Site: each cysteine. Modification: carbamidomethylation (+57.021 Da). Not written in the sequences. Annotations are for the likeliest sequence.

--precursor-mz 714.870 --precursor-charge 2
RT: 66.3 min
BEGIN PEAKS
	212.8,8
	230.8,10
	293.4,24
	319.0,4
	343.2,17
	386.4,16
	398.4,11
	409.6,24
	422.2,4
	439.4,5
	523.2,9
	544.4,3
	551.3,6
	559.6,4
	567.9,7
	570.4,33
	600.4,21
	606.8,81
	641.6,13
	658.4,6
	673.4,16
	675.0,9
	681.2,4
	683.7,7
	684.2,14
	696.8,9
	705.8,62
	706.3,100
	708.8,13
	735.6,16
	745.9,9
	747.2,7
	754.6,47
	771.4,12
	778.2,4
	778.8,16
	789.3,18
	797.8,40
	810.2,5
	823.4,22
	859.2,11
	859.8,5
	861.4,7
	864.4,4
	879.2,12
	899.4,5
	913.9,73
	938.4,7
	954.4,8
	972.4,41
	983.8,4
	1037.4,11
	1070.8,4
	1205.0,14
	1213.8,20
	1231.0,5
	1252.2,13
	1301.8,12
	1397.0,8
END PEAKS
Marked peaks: 343.2 -> y3, 570.4 -> y5, 683.7 -> y6, 754.6 -> y7, 983.8 -> y9, 606.8 -> y11++, 859.2 -> b8, 972.4 -> b9, 439.4 -> y4-H2O, 658.4 -> b6-NH3, 954.4 -> b9-H2O, 706.3 -> precursor-H2O++
Suggested sequence: TDTQNDAIINPVK (98%)
Molecular formula: C60H101N17O23
Theoretical neutral mass: 1427.7256 Da
Protein match: Uridine phosphorylase (dnm_055090, A0A975BQY8)
Location: 2-14
Protein's organism: Desulfonema magnum
Measured neutral mass: 1427.725 Da
Stretches of unproven order: T1-D2, T3-Q4, N5-D6, P11-K13

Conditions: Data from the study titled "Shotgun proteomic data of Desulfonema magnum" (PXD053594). Source species: Desulfonema magnum str. Montpellier. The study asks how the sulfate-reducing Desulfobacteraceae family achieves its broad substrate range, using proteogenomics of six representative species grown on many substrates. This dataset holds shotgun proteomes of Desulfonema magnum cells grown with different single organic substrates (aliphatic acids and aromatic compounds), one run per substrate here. Conditions of this sample: material: cells; medium: 3-phenylpropanoate; extract: whole-cell lysate, in-solution tryptic digest (shotgun). enzyme=trypsin. The instrument in this experiment was Bruker Daltonics amaZon series. Fragment masses are of low resolution, good to about 0.5 m/z.